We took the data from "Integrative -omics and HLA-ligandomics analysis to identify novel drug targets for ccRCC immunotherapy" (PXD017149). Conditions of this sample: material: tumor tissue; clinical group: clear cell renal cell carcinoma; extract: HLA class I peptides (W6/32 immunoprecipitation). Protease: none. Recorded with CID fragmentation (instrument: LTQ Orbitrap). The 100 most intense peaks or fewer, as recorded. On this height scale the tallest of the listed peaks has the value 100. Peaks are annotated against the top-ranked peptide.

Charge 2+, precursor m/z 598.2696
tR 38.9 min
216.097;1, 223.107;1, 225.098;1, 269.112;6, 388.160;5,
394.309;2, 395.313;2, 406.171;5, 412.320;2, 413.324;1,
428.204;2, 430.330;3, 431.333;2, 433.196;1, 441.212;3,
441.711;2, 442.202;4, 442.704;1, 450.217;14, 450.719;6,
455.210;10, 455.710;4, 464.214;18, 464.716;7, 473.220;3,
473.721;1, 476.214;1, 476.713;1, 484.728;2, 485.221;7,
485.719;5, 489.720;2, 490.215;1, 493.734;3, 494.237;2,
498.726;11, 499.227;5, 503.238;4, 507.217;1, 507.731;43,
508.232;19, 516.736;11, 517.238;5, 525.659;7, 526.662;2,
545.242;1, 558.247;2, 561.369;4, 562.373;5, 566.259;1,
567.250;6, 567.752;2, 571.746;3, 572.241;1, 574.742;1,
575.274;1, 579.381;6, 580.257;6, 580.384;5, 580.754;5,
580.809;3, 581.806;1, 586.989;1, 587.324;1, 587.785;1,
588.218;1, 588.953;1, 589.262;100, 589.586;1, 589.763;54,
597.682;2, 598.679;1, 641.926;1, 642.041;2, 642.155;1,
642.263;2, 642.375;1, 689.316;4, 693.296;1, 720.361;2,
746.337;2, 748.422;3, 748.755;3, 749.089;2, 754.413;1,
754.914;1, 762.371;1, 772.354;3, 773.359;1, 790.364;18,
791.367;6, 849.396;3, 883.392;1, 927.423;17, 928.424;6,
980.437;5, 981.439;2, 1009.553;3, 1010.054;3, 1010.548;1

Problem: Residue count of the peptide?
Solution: Residues: 9.

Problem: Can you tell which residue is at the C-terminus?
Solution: Y, that is, tyrosine.

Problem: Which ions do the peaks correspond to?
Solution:
  216.10 b2
  225.10 int HS
  269.11 y2
  388.16 y3-H2O
  406.17 y3
  455.21 b7-H2O++
  455.71 b7-H2O++ iso1
  464.21 b7++
  464.72 b7++ iso1
  498.73 b8-H2O++
  499.23 b8-H2O++ iso1
  503.24 b4
  507.22 y4
  507.73 b8++
  508.23 b8++ iso1
  575.27 int MRWT
  589.26 p-H2O++
  589.76 p-H2O++ iso1
  689.32 b5
  693.30 y5
  762.37 a6
  772.35 b6-H2O
  773.36 b6-H2O iso1
  790.36 b6
  791.37 b6 iso1
  849.40 y6
  927.42 b7
  928.42 b7 iso1
  980.44 y7
  981.44 y7 iso1

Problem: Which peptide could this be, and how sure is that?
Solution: SQMRWTHSY (0.99)

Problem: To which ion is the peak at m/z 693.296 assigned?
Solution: mz=693.296; ion=y5; description=the last 5 residues (WTHSY), charge 1+

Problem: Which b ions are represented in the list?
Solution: b2, b4, b5, b6, b7 and b8.